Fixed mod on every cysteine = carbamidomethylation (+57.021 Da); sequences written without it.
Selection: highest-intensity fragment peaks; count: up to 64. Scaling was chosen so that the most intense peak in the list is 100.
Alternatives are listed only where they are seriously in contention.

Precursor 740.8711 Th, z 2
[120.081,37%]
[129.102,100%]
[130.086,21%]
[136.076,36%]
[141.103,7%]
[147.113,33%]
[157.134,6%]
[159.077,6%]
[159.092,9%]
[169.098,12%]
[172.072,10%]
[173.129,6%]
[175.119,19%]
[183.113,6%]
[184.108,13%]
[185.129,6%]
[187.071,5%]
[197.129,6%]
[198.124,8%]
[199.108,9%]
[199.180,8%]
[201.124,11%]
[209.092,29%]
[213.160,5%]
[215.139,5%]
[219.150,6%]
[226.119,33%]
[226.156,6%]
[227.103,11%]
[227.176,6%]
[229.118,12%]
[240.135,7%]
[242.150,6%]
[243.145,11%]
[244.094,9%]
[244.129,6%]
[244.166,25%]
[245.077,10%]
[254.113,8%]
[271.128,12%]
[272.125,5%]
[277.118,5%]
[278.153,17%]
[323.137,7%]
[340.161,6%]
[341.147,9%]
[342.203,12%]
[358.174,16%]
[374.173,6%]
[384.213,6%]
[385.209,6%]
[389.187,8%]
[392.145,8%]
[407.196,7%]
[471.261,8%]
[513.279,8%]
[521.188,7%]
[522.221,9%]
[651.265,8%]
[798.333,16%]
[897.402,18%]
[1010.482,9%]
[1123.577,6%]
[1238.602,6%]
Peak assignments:
147.113  y1
278.153  y2
407.196  y3
522.221  y4
651.265  y5
798.333  y6
897.402  y7
1010.482  y8
1123.577  y9
1238.602  y10
243.145  b2
358.174  b3
471.261  b4
342.203  b6(2+)
129.102  y1-H2O
130.086  y1-NH3
389.187  y3-H2O
226.119  b2-NH3
340.161  b3-H2O
341.147  b3-NH3
392.145  internal FED
521.188  internal FEDE
120.081  imm. F
Best hit: NKDLIVFEDEMK - 0.99
Mods: none
Molecular formula: C65H105N15O22S
Theoretical neutral mass: 1479.7279 Da
Precursor error: -0.2 ppm
Bonds covered: 10 of 11
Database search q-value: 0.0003
Organism: Treponema denticola
Order not shown by the fragments: N1-K2

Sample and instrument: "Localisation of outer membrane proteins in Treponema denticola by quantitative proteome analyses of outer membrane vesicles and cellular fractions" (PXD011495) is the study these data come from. The sample was sourced from Treponema denticola ATCC 35405. Experimental condition: strain: ATCC 35405. For digestion, trypsin was used. Spectra were acquired by HCD fragmentation; the instrument was Q Exactive.